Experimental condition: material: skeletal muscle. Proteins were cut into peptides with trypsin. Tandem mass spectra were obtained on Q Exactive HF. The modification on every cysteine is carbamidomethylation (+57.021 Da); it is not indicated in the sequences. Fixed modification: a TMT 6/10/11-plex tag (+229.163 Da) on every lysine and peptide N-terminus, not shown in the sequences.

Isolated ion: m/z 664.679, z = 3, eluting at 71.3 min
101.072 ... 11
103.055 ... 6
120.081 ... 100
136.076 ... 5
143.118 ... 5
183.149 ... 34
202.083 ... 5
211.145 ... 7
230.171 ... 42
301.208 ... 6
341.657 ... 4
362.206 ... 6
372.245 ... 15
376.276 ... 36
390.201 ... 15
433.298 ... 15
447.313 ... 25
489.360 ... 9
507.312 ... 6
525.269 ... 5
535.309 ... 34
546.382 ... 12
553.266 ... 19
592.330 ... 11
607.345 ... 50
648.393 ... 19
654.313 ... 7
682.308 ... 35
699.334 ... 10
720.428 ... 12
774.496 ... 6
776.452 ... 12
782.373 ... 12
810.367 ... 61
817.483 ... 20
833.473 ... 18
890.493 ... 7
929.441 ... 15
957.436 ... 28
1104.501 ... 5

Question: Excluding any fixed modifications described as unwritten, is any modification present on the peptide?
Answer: Modifications to report: none.

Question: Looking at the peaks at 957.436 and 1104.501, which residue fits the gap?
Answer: That is a gap of 147.065, so it matches phenylalanine (F) (residue mass 147.068).

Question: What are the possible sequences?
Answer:
#1 CYEQFFAPICAK	very strong

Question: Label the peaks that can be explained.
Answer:
mz,ion
101.072,imm Q
120.081,imm F
136.076,imm Y
183.149,PI-CO internal
211.145,PI internal
230.171,cleaved tag
362.206,a1
376.276,y1
390.201,b1
447.313,y2
525.269,a2
553.266,b2
607.345,y3
654.313,a3
682.308,b3
720.428,y4
782.373,a4
810.367,b4
817.483,y5
929.441,a5
957.436,b5
1104.501,b6
Another precursor seems to contribute: AAYLQNLNSADLLK [z=3] - b2 372.245, y2 489.360, b3 535.309, b4 648.393, b5 776.452, b6 890.493